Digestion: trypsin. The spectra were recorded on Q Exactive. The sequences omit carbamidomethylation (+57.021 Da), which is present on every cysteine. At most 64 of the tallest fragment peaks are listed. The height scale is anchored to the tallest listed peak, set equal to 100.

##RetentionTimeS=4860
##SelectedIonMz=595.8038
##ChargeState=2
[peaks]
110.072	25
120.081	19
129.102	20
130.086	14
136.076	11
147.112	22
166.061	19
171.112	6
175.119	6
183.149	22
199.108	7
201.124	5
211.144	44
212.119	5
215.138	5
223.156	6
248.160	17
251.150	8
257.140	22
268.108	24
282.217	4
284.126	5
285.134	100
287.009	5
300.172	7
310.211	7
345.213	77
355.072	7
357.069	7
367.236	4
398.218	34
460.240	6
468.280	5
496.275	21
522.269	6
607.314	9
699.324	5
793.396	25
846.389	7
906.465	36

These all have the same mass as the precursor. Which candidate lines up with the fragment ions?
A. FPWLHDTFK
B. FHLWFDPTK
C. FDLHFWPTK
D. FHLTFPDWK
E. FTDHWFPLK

B
Matched fragment ions of the b and y series: 2 for A, 10 for B, 5 for C, 6 for D and 2 for E.

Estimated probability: 99%
What each peak is:
  147.112 y1
  248.160 y2
  345.213 y3
  460.240 y4
  607.314 y5
  906.465 y7
  522.269 y8^2
  285.134 b2
  398.218 b3
  846.389 b6
  129.102 y1-18
  130.086 y1-17
  257.140 a2
  171.112 int PT-28
  199.108 int PT
  223.156 int HL-28
  251.150 int HL
  300.172 int LW
  110.072 imm(H)
  120.081 imm(F)